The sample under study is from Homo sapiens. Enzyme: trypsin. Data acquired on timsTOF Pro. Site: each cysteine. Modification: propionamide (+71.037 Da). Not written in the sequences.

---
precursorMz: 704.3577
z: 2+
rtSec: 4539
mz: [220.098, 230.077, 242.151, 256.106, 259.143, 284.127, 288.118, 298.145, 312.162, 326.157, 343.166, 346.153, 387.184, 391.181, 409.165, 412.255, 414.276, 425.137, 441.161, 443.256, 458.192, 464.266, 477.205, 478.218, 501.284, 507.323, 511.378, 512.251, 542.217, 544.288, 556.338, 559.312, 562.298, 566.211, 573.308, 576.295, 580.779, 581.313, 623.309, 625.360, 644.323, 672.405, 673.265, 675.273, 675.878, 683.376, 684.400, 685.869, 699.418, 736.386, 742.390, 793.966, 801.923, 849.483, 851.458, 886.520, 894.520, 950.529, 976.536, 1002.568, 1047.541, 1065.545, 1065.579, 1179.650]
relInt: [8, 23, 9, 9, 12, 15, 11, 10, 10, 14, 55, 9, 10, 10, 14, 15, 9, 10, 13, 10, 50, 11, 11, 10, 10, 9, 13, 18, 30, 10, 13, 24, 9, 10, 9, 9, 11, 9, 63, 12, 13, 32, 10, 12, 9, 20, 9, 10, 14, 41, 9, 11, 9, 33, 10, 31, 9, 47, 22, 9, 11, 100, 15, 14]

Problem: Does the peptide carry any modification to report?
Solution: Yes. Modification list: oxidation on M9.

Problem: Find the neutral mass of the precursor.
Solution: Applying (m/z − 1.00728) × 2 yields 1406.701 Da.

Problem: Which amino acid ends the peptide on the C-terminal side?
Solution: K, lysine.

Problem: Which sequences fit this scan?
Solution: NDLDTLLSM(ox)EIK
Match confidence: 99%

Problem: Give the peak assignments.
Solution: 1065.545 is y9, 623.309 is y5, 343.166 is b3, 458.192 is b4, 950.529 is y8, 736.386 is y6, 849.483 is y7, 542.217 is b5-NH3, 559.312 is y5-CH4SO, 230.077 is b2, 441.161 is b4-NH3, 477.205 is LSM(ox)E internal, 1047.541 is y9-H2O, 581.313 is y10-NH3^2

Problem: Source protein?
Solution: Engulfment and cell motility protein 1 (ELMO1, Q92556), residues 684 to 695.

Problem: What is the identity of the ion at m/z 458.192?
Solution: The peak at m/z 458.192 belongs to b4, i.e. the first 4 residues (NDLD), charge 1+.

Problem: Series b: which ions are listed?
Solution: b2, b3 and b4.